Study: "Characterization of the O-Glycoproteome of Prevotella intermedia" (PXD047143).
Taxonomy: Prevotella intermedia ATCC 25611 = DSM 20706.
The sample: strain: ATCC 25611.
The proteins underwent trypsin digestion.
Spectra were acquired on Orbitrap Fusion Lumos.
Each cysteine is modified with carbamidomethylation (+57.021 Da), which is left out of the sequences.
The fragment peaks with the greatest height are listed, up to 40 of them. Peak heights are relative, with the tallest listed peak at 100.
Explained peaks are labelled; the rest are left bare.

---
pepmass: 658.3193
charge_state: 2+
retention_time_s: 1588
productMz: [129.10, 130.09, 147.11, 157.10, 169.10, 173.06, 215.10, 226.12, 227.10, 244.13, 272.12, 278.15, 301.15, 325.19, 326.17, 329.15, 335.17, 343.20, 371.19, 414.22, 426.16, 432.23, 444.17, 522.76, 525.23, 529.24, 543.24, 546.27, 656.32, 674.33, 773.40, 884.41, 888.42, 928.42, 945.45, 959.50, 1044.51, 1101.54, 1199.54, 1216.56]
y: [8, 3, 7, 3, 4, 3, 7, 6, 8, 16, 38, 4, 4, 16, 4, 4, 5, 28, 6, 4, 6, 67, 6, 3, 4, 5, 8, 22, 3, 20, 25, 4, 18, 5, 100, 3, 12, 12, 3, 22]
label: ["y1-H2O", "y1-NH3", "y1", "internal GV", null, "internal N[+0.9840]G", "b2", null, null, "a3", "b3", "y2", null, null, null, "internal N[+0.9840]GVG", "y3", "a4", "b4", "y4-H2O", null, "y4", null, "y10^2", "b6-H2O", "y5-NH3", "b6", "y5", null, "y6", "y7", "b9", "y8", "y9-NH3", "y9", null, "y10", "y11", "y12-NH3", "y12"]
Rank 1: VN[+0.9840]GVGDVQNPGMK
Reliability: 99%
Elemental formula: C54H90N16O20S | Share of listed intensity explained: 89% | Bonds covered: 12 of 12 | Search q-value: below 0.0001 | Precursor neutral mass: 1314.624 Da | Order not shown by the fragments: none